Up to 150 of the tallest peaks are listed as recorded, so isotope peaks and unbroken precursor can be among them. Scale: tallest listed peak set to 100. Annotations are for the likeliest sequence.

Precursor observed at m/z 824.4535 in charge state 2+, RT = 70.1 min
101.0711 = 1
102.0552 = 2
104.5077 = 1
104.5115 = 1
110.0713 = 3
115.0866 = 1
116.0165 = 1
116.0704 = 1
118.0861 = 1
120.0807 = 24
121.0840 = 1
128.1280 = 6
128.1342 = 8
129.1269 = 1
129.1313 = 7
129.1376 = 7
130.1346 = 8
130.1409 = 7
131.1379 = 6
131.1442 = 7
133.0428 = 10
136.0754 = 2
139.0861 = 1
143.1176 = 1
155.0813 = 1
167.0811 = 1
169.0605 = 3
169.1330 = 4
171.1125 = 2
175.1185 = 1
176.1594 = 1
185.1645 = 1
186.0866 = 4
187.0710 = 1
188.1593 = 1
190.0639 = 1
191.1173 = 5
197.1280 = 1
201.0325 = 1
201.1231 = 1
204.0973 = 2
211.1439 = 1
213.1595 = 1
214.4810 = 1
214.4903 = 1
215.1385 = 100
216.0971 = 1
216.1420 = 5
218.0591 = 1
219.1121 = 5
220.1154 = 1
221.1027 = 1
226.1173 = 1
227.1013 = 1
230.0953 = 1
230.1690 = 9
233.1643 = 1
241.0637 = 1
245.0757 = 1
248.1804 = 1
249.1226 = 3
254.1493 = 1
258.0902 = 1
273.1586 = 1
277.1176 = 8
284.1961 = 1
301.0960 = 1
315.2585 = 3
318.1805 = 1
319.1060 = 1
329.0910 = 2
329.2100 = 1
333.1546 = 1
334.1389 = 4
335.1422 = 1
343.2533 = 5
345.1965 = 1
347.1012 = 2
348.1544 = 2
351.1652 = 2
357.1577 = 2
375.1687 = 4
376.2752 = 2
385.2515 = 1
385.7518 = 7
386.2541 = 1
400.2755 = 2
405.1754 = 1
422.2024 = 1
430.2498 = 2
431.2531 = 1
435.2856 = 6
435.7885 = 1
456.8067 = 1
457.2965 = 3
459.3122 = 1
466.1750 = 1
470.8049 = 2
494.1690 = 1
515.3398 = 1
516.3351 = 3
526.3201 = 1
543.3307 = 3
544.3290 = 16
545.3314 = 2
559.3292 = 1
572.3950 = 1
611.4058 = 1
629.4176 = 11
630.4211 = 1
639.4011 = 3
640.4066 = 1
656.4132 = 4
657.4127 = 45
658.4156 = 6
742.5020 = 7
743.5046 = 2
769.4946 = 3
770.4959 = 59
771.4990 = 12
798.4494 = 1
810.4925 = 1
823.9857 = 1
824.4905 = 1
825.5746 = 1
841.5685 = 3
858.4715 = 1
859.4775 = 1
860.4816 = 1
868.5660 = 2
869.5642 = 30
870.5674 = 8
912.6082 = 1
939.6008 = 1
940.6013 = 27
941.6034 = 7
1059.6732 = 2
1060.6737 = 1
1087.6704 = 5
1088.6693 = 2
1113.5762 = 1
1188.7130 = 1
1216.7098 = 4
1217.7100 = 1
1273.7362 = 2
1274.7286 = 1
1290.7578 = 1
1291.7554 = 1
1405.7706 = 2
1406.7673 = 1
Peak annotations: 102.06 = imm(E) | 118.09 = y1 | 120.08 = imm(F) | 121.08 = imm(F) isotope | 128.13 = reporter | 128.13 = reporter | 129.13 = reporter | 129.13 = reporter | 129.14 = reporter | 130.13 = reporter | 130.14 = reporter | 131.14 = reporter | 131.14 = reporter | 133.04 = imm(C(cam)) | 143.12 = int(VA-CO) | 169.06 = int(EG-H2O) | 171.11 = int(VA) | 185.16 = int(IV-CO) | 187.07 = int(EG) | 190.06 = int(GC[Carbamidomethyl]-CO) | 191.12 = int(AF-CO) | 197.13 = y2-H2O | 201.12 = int(SL) | 213.16 = int(IV) | 215.14 = y2 | 216.14 = y2 isotope | 218.06 = int(GC[Carbamidomethyl]) | 219.11 = int(AF) | 220.12 = int(AF) isotope | 230.10 = int(C[Carbamidomethyl]P-CO) | 230.17 = tag ion | 249.12 = int(FE-CO) | 258.09 = int(C[Carbamidomethyl]P) | 277.12 = int(FE) | 284.20 = int(IVA) | 315.26 = a1 | 318.18 = int(VAF) | 329.09 = int(EGC[Carbamidomethyl]-H2O) | 334.14 = int(FEG) | 335.14 = int(FEG) isotope | 343.25 = b1 | 347.10 = int(EGC[Carbamidomethyl]) | 348.15 = int(AFE) | 357.16 = y3-H2O | 375.17 = y3 | 400.28 = b2 | 405.18 = int(AFEG) | 457.30 = b3 | 494.17 = int(FEGC[Carbamidomethyl]) | 516.34 = a4 | 526.32 = b4-H2O | 544.33 = b4 | 545.33 = b4 isotope | 629.42 = a5 | 630.42 = a5 isotope | 639.40 = b5-H2O | 640.41 = b5-H2O isotope | 657.41 = b5 | 658.42 = b5 isotope | 742.50 = a6 | 743.50 = a6 isotope | 770.50 = b6 | 771.50 = b6 isotope | 841.57 = a7 | 869.56 = b7 | 870.57 = b7 isotope | 912.61 = a8 | 940.60 = b8 | 941.60 = b8 isotope | 1059.67 = a9 | 1060.67 = a9 isotope | 1087.67 = b9 | 1088.67 = b9 isotope | 1188.71 = a10 | 1216.71 = b10 | 1217.71 = b10 isotope | 1273.74 = b11 | 1274.73 = b11 isotope
Suggested sequence: [TMT6plex]-LGGSLIVAFEGC[Carbamidomethyl]PV - firm, 99%
Molecular formula: C72[13C]4H123N16[15N]O21S
Calculated mass: 1646.8905 Da
Precursor mass error: +1.2 ppm
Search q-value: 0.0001
Protein: Destrin (DSTN, P60981)
Organism: Homo sapiens
Observed mass: 1646.892 Da
Order taken from the database: none

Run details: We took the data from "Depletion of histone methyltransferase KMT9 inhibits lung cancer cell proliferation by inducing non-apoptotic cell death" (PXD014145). The sample derives from Homo sapiens. Experimental condition: strain: A549; material: cells; time: 3 days after transfection; medium: DMEM with 10% fetal calf serum; mixed conditions: siControl and siKMT9alpha knock-down, 4 replicates each. The enzyme used for digestion was trypsin. Instrument: Q Exactive (fragmentation by HCD).